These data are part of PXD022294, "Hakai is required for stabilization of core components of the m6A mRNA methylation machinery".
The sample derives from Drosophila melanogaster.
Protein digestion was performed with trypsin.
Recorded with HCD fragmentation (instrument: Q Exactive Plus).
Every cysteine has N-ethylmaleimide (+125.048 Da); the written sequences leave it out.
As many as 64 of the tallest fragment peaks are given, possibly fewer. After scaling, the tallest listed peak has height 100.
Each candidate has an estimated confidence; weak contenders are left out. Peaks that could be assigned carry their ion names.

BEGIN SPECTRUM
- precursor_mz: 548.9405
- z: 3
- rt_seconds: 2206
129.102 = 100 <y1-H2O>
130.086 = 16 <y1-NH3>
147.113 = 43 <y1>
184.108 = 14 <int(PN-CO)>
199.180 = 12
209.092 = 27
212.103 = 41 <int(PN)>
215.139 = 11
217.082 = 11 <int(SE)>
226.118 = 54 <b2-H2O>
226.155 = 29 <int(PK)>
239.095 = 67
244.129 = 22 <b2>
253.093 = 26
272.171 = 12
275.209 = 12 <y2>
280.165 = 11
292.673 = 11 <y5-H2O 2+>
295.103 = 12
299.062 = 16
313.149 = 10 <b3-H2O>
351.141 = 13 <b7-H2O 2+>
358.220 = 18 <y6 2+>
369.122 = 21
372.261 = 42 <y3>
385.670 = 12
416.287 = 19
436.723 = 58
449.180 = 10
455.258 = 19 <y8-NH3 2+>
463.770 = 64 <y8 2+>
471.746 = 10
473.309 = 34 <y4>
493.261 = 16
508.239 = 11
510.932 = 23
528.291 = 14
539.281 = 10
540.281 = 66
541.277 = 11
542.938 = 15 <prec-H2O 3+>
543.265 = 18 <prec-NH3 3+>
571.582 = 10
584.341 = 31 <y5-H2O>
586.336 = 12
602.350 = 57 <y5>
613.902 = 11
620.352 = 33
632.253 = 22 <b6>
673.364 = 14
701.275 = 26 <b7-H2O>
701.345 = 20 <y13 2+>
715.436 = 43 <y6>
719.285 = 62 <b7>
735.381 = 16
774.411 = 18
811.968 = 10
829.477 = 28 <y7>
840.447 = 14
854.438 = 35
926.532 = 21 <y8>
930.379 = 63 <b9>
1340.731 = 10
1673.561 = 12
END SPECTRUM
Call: DKSEGDSPNIETPKK (0.99)
Modifications: none; Theoretical neutral mass: 1643.8002 Da; Error: -0.3 ppm; Bond coverage: 10 of 14; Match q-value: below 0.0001; Protein match: Smallminded, isoform A (smid, Q9VS62); Location: 538-552; Neutral mass: 1643.800 Da; Stretches of unproven order: D1-K2, S3-D6